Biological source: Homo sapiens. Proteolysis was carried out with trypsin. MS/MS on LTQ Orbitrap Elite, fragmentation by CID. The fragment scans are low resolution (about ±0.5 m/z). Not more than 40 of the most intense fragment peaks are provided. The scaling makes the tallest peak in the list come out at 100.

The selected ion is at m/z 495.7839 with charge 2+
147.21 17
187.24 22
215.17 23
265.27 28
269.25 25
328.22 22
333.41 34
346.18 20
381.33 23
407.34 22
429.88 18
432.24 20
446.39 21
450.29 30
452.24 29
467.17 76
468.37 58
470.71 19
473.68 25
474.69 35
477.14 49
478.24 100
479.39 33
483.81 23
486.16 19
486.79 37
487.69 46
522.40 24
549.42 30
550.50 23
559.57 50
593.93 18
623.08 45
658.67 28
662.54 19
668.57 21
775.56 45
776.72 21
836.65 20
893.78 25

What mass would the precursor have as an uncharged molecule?
The m/z less the proton mass (1.00728), all multiplied by 2, is 989.553 Da.

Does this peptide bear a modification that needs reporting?
Negative.

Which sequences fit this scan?
PGNYLISVK (confidence 99%)

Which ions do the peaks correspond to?
- 147.21: y1
- 333.41: y3
- 446.39: y4
- 559.57: y5
- 836.65: y7
- 893.78: y8
- 269.25: b3
- 432.24: b4
- 486.79: prec-H2O^2

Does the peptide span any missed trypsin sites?
Count: 0.